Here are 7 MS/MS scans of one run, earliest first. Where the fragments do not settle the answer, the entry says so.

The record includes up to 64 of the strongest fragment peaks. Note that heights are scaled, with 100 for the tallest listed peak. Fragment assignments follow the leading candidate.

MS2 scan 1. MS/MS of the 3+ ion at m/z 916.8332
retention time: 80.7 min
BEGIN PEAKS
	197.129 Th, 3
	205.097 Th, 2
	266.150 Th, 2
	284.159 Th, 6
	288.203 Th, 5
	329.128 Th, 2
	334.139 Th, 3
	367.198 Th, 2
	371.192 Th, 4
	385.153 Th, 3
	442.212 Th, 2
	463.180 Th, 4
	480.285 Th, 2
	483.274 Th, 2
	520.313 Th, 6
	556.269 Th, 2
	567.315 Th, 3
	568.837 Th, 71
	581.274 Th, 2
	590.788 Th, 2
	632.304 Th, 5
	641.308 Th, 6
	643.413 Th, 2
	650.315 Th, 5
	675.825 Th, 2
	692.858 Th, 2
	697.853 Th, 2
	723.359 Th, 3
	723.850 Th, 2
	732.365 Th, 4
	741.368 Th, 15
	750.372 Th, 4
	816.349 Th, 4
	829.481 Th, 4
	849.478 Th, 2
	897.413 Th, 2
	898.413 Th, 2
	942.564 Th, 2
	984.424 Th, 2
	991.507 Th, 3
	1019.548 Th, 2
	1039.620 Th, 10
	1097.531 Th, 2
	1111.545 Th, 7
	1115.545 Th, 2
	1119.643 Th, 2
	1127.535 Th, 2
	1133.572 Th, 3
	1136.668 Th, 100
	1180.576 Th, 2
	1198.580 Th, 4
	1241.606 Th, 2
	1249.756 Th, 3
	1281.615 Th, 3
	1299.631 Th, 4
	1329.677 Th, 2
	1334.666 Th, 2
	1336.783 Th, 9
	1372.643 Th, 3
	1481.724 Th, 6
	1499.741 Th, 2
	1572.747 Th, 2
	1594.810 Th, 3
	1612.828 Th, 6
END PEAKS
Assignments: 288.203 y2 +LR, 643.413 y5 +ILE, 829.481 y7 +GE, 942.564 y8 +L, 1039.620 y9 +P, 520.313 y9++, 1136.668 y10 +P, 568.837 y10++, 1249.756 y11 +I, 1336.783 y12 +S, 205.097 b2 +FG, 334.139 b3 +E, 463.180 b4 +E, 816.349 b8, 1111.545 b11 +VPV, 556.269 b11++, 1198.580 b12 +S, 1299.631 b13 +T, 650.315 b13++, 1499.741 b15 +IS, 750.372 b15++, 1612.828 b16 +I, 1119.643 y10-NH3, 897.413 b9-H2O, 1180.576 b12-H2O, 590.788 b12-H2O++, 1281.615 b13-H2O, 641.308 b13-H2O++, 697.853 b14-H2O++, 1481.724 b15-H2O, 741.368 b15-H2O++, 1594.810 b16-H2O, 197.129 int(VP), 266.150 int(PVS-H2O), 284.159 int(PVS), 898.413 b9-H2O isotope
Best candidate: FGEEAD(-18.01)GKVPVSTISIPPLGEILELR [0.85]
Backbone bonds with an ion: 15 of 25
From protein: Tyrosinase copper-binding domain-containing protein (PSYICH_LOCUS2862, A0A9P0CNQ5)
Organism: Psylliodes chrysocephalus

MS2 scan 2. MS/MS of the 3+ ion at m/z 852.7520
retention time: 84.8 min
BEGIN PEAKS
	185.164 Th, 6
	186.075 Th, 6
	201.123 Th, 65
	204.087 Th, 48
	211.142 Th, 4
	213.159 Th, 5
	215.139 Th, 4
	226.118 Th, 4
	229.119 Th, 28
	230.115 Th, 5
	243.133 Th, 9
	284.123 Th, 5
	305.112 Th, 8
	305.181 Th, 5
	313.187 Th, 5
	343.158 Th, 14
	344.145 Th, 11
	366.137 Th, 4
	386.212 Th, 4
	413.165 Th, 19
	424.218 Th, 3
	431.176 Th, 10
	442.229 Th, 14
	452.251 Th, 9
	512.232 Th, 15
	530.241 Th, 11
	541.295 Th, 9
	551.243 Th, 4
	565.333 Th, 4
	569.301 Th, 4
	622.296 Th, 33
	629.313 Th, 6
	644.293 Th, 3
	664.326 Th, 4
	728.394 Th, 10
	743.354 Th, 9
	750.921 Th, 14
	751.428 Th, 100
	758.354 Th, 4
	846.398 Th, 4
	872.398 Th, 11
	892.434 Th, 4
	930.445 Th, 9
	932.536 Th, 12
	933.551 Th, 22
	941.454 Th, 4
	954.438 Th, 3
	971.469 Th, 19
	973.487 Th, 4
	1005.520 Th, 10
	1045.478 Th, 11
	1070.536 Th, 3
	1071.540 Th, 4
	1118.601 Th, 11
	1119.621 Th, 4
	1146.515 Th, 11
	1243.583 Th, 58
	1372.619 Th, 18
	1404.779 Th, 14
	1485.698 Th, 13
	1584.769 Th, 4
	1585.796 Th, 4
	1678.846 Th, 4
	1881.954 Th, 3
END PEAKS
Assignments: 305.181 y3 +SAK, 452.251 y4 +F, 565.333 y5 +L, 728.394 y6 +Y, 930.445 y8 +SD, 1045.478 y9 +D, 1146.515 y10 +T, 1243.583 y11 +P, 622.296 y11++, 1372.619 y12 +E, 1485.698 y13 +I, 743.354 y13++, 1584.769 y14 +V, 229.119 b2 +DI, 344.145 b3 +D, 431.176 b4 +S, 530.241 b5 +V, 629.313 b6 +V, 758.354 b7 +E, 872.398 b8 +N, 971.469 b9 +V, 1070.536 b10 +V, 413.165 b4-H2O, 512.232 b5-H2O, 954.438 b9-NH3, 201.123 a2, 185.164 int(VI-CO), 213.159 int(VI), 215.139 int(IE-CO), 243.133 int(IE), 313.187 int(NVV), 343.158 int(VEN), 424.218 int(YLF), 442.229 int(VVEN), 1071.540 b10 isotope
Best candidate: DIDSVVENVVIEPTDSDYLFSAK picked at isotope +1 [0.99]
Backbone bonds with an ion: 18 of 22
From protein: SAP domain-containing protein (PSYICH_LOCUS8639, A0A9P0GG65)
Organism: Psylliodes chrysocephalus

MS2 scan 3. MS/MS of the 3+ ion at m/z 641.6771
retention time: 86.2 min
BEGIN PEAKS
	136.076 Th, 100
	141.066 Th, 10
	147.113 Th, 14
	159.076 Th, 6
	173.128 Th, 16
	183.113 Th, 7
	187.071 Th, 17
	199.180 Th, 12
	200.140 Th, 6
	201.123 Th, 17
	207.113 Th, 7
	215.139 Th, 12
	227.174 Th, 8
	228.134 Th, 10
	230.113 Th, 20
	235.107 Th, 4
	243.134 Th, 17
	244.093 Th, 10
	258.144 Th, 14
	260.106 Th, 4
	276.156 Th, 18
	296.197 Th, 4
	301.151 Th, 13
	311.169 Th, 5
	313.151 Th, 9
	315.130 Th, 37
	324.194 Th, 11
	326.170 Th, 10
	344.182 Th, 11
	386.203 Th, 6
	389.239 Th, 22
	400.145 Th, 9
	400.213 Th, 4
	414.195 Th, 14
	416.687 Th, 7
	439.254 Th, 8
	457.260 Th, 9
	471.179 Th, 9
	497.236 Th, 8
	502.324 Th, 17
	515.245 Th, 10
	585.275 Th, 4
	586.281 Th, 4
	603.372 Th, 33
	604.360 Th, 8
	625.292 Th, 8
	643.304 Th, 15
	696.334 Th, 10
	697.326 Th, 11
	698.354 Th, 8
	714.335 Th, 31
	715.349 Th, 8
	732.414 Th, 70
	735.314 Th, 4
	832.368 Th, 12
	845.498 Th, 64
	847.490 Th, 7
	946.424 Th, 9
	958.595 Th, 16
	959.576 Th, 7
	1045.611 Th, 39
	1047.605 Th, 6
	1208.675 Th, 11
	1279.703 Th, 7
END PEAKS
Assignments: 147.113 y1 +K, 276.156 y2 +E, 389.239 y3 +L, 502.324 y4 +L, 603.372 y5 +T, 732.414 y6 +E, 845.498 y7 +L, 1045.611 y9 +SL, 1208.675 y10 +Y, 1279.703 y11 +A, 187.071 b2 +AD, 315.130 b3 +Q, 414.195 b4 +V, 515.245 b5 +T, 643.304 b6 +Q, 714.335 b7 +A, 258.144 y2-H2O, 497.236 b5-H2O, 625.292 b6-H2O, 696.334 b7-H2O, 946.424 b9-H2O, 159.076 a2, 386.203 a4, 173.128 int(VT-CO), 183.113 int(VT-H2O), 199.180 int(LL-CO), 200.140 int(QV-CO), 201.123 int(VT), 207.113 int(AY-CO), 215.139 int(TL), 227.174 int(LL), 228.134 int(QV), 230.113 int(TQ), 235.107 int(AY), 243.134 int(LE), 244.093 int(DQ), 301.151 int(TQA), 326.170 int(LET-H2O), 344.182 int(LET), 136.076 imm. Y
Best candidate: ADQVTQAYSLLETLLEK picked at isotope +1 [0.99]
Backbone bonds with an ion: 14 of 16
From protein: Glutathione S-transferase (PSYICH_LOCUS7265, A0A9P0CW63)
Organism: Psylliodes chrysocephalus

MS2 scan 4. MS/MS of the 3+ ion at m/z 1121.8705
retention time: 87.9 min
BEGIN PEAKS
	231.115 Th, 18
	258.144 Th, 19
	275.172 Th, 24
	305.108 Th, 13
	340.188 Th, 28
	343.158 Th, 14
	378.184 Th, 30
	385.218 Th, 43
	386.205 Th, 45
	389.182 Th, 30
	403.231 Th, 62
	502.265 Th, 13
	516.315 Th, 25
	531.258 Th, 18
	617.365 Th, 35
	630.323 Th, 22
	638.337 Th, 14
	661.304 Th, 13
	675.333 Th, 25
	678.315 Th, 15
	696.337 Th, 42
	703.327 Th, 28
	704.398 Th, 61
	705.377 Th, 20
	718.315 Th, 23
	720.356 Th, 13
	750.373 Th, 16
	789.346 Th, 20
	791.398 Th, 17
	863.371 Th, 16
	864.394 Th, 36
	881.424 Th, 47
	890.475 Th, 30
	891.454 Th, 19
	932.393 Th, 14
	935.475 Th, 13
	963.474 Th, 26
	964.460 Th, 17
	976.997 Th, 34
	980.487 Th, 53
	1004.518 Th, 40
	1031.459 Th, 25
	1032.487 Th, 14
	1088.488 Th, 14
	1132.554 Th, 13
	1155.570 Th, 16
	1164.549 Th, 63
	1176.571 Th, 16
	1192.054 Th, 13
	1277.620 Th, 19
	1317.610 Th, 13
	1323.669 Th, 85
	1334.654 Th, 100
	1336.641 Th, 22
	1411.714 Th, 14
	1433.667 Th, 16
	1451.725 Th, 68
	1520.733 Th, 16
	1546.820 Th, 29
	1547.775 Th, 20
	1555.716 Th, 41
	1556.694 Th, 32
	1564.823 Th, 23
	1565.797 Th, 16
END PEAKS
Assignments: 275.172 y2 +QK, 403.231 y3 +Q, 516.315 y4 +I, 617.365 y5 +T, 704.398 y6 +S, 890.475 y7 +W, 1004.518 y8 +N, 1164.549 y9 +C(+57.02), 1277.620 y10 +L, 1334.654 y11 +G, 1192.054 y20++, 231.115 b2 +VM, 378.184 b3 +F, 638.337 b5 +FL, 881.424 b7 +NE, 980.487 b8 +V, 258.144 y2-NH3, 385.218 y3-H2O, 386.205 y3-NH3, 630.323 y10-H2O++, 864.394 b7-NH3, 963.474 b8-NH3, 340.188 int(PIE), 703.327 int(PIEFTD)
Best candidate: VMFFLNEVPIEFTDC(+57.02)SVGLC(+57.02)NWSTIQQK picked at isotope +1 [0.99]
Backbone bonds with an ion: 15 of 27
From protein: Multiple inositol polyphosphate phosphatase 1 (PSYICH_LOCUS9251, A0A9P0CY99)
Organism: Psylliodes chrysocephalus

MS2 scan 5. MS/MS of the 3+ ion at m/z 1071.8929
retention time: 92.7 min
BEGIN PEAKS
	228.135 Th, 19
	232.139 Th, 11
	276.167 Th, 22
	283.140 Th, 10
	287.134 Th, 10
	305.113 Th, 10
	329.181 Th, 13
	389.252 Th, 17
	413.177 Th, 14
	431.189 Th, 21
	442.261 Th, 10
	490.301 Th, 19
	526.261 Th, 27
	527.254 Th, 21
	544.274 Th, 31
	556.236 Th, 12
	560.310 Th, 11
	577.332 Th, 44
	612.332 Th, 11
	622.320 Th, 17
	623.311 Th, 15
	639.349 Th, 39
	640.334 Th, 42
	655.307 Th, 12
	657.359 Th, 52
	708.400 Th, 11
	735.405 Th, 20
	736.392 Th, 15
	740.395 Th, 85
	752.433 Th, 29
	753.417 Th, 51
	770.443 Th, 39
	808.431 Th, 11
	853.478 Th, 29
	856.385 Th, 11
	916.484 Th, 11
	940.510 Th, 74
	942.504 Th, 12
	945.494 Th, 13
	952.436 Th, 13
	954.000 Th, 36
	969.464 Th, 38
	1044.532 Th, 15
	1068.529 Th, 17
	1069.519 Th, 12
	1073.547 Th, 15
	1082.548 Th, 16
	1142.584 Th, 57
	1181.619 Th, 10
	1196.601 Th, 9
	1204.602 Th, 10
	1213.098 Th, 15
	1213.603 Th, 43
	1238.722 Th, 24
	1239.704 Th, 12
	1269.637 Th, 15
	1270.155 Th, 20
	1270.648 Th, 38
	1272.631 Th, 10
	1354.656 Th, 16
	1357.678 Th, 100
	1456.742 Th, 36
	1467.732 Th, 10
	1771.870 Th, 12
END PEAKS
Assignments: 276.167 y2 +TR, 389.252 y3 +I, 490.301 y4 +T, 577.332 y5 +S, 740.395 y6 +Y, 853.478 y7 +I, 940.510 y8 +S, 1142.584 y10 +AM, 1270.648 y11 +Q, 1357.678 y12 +S, 1456.742 y13 +V, 431.189 b4, 544.274 b5 +L, 657.359 b6 +I, 770.443 b7 +L, 560.310 y5-NH3, 413.177 b4-H2O, 526.261 b5-H2O, 639.349 b6-H2O, 640.334 b6-NH3, 752.433 b7-H2O, 753.417 b7-NH3, 228.135 int(NL), 287.134 int(ANT), 329.181 int(NTL)
Best candidate: TNNTLILP(+15.99)ANTGDVSNLVSQAMSIYSTITR picked at isotope +3 [0.90]
Backbone bonds with an ion: 15 of 29
From protein: Band 7 domain-containing protein (PSYICH_LOCUS11807, A0A9P0D6X3)
Organism: Psylliodes chrysocephalus

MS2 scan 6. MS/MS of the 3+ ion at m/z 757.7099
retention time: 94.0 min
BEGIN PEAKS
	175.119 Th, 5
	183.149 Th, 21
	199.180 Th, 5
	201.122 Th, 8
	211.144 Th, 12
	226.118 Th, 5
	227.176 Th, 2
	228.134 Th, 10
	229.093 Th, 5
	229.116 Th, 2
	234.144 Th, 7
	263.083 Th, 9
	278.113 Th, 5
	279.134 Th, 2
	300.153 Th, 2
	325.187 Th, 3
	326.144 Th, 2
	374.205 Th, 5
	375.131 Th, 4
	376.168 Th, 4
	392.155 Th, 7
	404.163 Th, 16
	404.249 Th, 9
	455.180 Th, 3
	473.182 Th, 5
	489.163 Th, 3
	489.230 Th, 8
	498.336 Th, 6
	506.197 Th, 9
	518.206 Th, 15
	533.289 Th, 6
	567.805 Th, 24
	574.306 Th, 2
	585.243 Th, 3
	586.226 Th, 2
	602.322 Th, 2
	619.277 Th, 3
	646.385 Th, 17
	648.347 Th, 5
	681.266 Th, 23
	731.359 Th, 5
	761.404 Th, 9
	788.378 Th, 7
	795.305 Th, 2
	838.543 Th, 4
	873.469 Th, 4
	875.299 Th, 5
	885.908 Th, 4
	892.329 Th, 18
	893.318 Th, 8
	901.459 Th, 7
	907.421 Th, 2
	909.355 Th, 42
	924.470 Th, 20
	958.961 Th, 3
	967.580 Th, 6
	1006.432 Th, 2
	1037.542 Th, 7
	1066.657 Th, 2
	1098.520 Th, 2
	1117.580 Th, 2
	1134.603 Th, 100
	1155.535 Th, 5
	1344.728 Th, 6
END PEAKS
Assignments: 234.144 y2 +SK, 404.249 y4 +GI, 533.289 y5 +E, 646.385 y6 +I, 761.404 y7 +D, 924.470 y8 +Y, 1037.542 y9 +L, 1134.603 y10 +P, 567.805 y10++, 1344.728 y12 +PL, 1117.580 y10-NH3, 518.206 b4-NH3, 681.266 b5-NH3, 795.305 b6-NH3, 909.355 b7-NH3, 183.149 int(PL-CO), 201.122 int(IS), 211.144 int(PL), 228.134 int(LN), 229.093 int(NN), 229.116 int(DI), 278.113 int(NY), 300.153 int(IEG), 325.187 int(NPL), 326.144 int(NNP), 374.205 int(PLY), 392.155 int(NYN), 489.230 int(PLYD), 506.197 int(NYNN), 731.359 int(PLYDIE)
Best candidate: C(+57.02)FLNYNNPLPLYDIEGISK picked at isotope +1 [0.95]
Backbone bonds with an ion: 9 of 18
From protein: Uncharacterized protein (PSYICH_LOCUS14927, A0A9P0GJF9)
Organism: Psylliodes chrysocephalus

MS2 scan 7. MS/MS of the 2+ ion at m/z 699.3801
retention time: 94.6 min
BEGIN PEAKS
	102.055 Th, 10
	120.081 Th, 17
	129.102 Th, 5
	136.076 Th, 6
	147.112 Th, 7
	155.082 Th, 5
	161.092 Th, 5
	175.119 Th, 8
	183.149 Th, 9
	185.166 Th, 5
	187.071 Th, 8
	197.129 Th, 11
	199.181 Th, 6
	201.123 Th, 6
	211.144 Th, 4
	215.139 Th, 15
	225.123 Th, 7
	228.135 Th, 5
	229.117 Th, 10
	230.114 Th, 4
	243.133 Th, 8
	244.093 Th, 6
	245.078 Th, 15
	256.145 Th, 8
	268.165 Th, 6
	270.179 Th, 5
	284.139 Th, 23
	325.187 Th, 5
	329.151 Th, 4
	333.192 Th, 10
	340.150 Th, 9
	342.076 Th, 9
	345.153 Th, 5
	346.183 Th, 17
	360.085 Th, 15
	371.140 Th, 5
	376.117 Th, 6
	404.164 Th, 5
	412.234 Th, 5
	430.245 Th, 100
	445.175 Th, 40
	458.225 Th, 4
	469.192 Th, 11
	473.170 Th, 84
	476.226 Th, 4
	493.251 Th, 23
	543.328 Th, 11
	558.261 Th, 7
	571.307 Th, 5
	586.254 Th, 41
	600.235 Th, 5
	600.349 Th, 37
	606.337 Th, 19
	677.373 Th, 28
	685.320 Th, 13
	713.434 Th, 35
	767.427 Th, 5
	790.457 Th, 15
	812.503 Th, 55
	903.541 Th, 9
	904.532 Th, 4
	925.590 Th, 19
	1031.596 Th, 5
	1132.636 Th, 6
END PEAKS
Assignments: 147.112 y1 +K, 333.192 y2 +W, 430.245 y3 +P, 543.328 y4 +L, 600.349 y5 +G, 713.434 y6 +L, 812.503 y7 +V, 925.590 y8 +I, 360.085 b3 +C(+39.99)TD, 473.170 b4 +L, 586.254 b5 +I, 685.320 b6 +V, 129.102 y1-H2O, 412.234 y3-H2O, 342.076 b3-H2O, 445.175 a4, 558.261 a5, 183.149 int(LP-CO), 201.123 int(DL-CO), 211.144 int(LP), 229.117 int(DL), 256.145 int(PW-CO), 268.165 int(GLP), 270.179 int(VLG), 284.139 int(PW)
Best candidate: C(+39.99)TDLIVLGLPWK [0.70]

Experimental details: Source organism: Psylliodes chrysocephalus. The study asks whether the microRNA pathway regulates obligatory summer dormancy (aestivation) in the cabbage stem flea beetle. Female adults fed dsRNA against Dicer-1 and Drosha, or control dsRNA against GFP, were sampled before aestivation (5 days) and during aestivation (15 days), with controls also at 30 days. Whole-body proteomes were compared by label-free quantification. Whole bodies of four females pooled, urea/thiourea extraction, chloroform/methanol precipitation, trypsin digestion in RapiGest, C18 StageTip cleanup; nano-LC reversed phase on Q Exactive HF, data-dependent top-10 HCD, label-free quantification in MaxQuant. Recorded for this sample: material: whole body, adult females (pool of 4). Cleavage enzyme: trypsin. The peptide ions were fragmented by HCD.